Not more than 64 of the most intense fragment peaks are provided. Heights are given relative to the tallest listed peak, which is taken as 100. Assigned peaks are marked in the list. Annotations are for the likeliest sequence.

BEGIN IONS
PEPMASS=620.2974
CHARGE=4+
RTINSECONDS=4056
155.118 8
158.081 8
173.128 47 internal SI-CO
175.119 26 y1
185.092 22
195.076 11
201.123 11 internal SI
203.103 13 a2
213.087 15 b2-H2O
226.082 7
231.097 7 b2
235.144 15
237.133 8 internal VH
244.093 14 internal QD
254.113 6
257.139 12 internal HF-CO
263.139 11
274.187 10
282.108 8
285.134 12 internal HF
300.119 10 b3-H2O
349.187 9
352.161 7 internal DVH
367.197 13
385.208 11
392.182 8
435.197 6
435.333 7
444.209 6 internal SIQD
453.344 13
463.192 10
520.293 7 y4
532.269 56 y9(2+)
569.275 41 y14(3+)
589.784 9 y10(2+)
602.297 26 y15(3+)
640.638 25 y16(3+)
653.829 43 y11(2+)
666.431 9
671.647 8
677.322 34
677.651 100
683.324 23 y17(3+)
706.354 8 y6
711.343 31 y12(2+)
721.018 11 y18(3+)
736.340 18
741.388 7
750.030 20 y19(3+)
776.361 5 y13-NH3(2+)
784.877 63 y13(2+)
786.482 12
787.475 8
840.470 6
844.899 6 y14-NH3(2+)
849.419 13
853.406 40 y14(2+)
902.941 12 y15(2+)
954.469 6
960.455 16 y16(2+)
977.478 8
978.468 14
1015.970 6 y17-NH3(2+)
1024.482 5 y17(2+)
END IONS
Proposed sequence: ETSIQDVHFDKDSNRGEITMR
Est. probability: 99%
Chemical formula: C102H164N32O38S | Precursor error: -0.0 ppm | Bond coverage: 14 of 20 | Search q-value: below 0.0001 | Organism: Ruegeria pomeroyi

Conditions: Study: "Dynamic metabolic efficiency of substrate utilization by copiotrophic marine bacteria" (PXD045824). The study's record names Alteromonas macleodii and Ruegeria pomeroyi DSS-3. Experimental condition: strain: DSS-3; material: cells; medium: glucose + acetate. Protease used: trypsin. Data acquired on Orbitrap Fusion.